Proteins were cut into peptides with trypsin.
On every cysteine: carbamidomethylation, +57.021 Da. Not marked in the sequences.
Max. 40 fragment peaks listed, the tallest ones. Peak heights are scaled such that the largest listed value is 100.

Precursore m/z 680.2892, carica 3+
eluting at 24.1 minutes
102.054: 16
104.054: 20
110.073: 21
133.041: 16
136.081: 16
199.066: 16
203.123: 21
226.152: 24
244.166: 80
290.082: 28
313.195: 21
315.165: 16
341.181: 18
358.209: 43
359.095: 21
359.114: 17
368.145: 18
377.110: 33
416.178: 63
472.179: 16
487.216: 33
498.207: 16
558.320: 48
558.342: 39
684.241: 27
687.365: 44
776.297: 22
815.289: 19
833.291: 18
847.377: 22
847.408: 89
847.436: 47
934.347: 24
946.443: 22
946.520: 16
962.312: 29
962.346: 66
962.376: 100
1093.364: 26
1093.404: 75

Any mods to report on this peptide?
No, none.

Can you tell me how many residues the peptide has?
The peptide has 17 residues.

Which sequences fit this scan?
#1 FMHACEGEMVCESINPK (confidence 99%)

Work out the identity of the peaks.
y2 = 244.166; y3 = 358.209; y5 = 558.320; y6 = 687.365; y7 = 847.408; b3 = 416.178; b4 = 487.216; b6 = 776.297; b7 = 833.291; b8 = 962.346; b9 = 1093.404; y3-NH3 = 341.181; b7-H2O = 815.289; CE internal = 290.082; SIN internal = 315.165; Imm-E = 102.054; Imm-M = 104.054; Imm-H = 110.073

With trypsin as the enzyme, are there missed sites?
No missed sites.

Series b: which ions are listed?
b3, b4, b6, b7, b8 and b9.

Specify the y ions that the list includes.
y2, y3, y5, y6 and y7.